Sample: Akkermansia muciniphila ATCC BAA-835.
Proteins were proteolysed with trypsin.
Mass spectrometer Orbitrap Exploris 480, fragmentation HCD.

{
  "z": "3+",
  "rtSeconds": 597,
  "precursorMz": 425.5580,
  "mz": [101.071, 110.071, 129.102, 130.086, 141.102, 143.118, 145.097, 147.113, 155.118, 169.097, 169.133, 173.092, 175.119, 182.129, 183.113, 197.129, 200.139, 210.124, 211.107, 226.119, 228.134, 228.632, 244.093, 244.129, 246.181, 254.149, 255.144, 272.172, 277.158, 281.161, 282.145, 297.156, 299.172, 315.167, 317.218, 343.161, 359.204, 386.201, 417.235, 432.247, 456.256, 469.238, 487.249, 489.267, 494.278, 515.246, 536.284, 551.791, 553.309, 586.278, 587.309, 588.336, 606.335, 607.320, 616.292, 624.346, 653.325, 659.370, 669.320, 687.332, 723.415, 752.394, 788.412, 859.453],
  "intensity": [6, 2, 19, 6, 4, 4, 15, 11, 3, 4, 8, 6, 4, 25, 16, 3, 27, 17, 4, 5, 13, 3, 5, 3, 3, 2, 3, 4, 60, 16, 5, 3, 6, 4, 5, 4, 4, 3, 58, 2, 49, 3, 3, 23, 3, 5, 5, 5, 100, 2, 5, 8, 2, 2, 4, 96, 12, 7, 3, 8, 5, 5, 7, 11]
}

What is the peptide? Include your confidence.
TADKAEAVGDAVK - 0.99

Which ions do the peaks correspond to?
147.113 [y1], 246.181 [y2], 317.218 [y3], 432.247 [y4], 489.267 [y5], 588.336 [y6], 659.370 [y7], 788.412 [y8], 859.453 [y9], 494.278 [y10^2+], 551.791 [y11^2+], 587.309 [y12^2+], 173.092 [b2], 487.249 [b5], 244.129 [b5^2+], 616.292 [b6], 687.332 [b7], 515.246 [b11^2+], 129.102 [y1-H2O], 130.086 [y1-NH3], 386.201 [y8-NH3^2+], 469.238 [b5-H2O], 669.320 [b7-H2O], 145.097 [a2]
Likely co-fragmented peptide: QVAPPSPR, 2+, precursor 426.24. Ions: 175.119 [y1], 228.134 [b2], 272.172 [y2], 299.172 [b3], 359.204 [y3], 456.256 [y4], 553.309 [y5], 624.346 [y6], 723.415 [y7]